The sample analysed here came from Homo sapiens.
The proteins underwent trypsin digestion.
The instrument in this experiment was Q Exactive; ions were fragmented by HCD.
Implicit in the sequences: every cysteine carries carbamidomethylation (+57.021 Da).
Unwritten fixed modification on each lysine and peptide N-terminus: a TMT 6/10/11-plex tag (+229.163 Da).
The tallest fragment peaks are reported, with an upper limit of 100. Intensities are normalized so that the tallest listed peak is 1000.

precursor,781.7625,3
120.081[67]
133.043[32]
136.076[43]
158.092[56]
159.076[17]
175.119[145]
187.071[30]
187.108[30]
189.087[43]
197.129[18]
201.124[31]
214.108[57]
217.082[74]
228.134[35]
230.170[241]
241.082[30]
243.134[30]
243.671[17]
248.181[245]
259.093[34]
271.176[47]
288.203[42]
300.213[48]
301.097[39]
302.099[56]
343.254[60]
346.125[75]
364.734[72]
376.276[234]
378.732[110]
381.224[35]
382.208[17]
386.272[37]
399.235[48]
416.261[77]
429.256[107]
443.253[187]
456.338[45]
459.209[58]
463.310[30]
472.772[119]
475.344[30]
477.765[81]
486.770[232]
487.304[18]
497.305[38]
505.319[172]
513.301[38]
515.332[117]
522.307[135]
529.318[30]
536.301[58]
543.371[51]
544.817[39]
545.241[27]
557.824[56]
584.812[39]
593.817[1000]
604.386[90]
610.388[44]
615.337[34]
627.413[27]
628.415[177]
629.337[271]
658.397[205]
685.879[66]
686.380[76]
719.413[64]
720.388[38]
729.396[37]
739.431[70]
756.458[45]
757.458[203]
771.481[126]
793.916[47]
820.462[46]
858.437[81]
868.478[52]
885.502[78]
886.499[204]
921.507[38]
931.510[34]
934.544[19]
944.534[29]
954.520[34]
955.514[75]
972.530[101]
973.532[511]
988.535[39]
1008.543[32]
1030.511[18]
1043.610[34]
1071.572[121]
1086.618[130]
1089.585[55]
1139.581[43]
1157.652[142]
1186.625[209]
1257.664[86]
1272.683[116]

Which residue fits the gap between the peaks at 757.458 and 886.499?
Between the peaks lies a gap of 129.041, matching glutamate (E), for which the residue mass is 129.043.

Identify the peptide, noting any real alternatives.
RQLEESVDALSEELVQLR (99%)

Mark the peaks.
| m/z | ion |
|---|---|
| 158.092 | y1-17 |
| 159.076 | int DA-28 |
| 175.119 | y1 |
| 187.071 | int DA |
| 187.108 | int SV |
| 189.087 | int ES-28 |
| 201.124 | int LS |
| 217.082 | int ES |
| 228.134 | int VQ |
| 230.170 | cleaved tag |
| 241.082 | int EE-18 |
| 243.134 | int LE |
| 259.093 | int EE |
| 271.176 | y2-17 |
| 288.203 | y2 |
| 346.125 | int EES |
| 378.732 | b4(2+) |
| 386.272 | b1 |
| 399.235 | y3-17 |
| 416.261 | y3 |
| 443.253 | b5(2+) |
| 459.209 | int LEES |
| 477.765 | b6-18(2+) |
| 486.770 | b6(2+) |
| 497.305 | b2-17 |
| 515.332 | y4 |
| 536.301 | b7(2+) |
| 584.812 | b8-18(2+) |
| 593.817 | b8(2+) |
| 610.388 | b3-17 |
| 627.413 | b3 |
| 628.415 | y5 |
| 629.337 | b9(2+) |
| 685.879 | b10(2+) |
| 686.380 | y12(2+) |
| 720.388 | b11-18(2+) |
| 729.396 | b11(2+) |
| 739.431 | b4-17 |
| 756.458 | b4 |
| 757.458 | y6 |
| 793.916 | b12(2+) |
| 858.437 | b13(2+) |
| 868.478 | b5-17 |
| 885.502 | b5 |
| 886.499 | y7 |
| 944.534 | a6 |
| 954.520 | b6-18 |
| 955.514 | b6-17 |
| 972.530 | b6 |
| 973.532 | y8 |
| 1086.618 | y9 |
| 1157.652 | y10 |
| 1186.625 | b8 |
| 1257.664 | b9 |
| 1272.683 | y11 |

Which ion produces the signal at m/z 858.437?
m/z 858.437 = b13(2+); the first 13 residues (RQLEESVDALSEE), charge 2+.

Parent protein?
Kinesin-1 heavy chain (KIF5B, P33176), residues 658 to 675.

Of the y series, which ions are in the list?
y1, y2, y3, y4, y5, y6, y7, y8, y9, y10, y11 and y12.